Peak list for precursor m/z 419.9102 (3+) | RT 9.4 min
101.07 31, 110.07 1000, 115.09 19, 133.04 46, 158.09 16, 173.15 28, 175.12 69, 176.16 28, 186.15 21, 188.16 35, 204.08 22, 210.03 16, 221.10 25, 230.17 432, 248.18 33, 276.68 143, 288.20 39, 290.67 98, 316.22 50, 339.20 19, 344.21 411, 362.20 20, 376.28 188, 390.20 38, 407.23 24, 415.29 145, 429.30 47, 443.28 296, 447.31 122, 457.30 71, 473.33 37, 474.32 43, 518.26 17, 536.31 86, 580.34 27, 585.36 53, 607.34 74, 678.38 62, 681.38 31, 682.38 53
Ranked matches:
- (+229.16)-NVHAC(+57.02)AK(+229.16) (very high, 99%)
Mass error: +1.8 ppm
Explained intensity: 75%
Bond coverage: 6 of 6
Organism: Homo sapiens
Neutral mass: 1256.709 Da
Stretches of unproven order: none
Explained peaks:
| m/z | ion |
|---|---|
| 376.28 | y1 |
| 447.31 | y2 |
| 607.34 | y3 |
| 678.38 | y4 |
| 344.21 | b1 |
| 443.28 | b2 |
| 580.34 | b3 |
| 290.67 | b3²⁺ |
| 429.30 | y2-H2O |
| 316.22 | a1 |
| 415.29 | a2 |
| 110.07 | Imm-H |
| 133.04 | Imm-C(cam) |
| 230.17 | intact tag |

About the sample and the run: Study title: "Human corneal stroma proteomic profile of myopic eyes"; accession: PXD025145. The origin of the sample is Homo sapiens. Experimental condition: run type: fraction series; material: corneal stroma tissue (surgical lenticule); clinical group: myopia; tmt channels: low myopia (3 pools) and high myopia (3 pools); fraction: fraction 8. Protein digestion was performed with trypsin. Spectra from Q Exactive, fragmentation method HCD.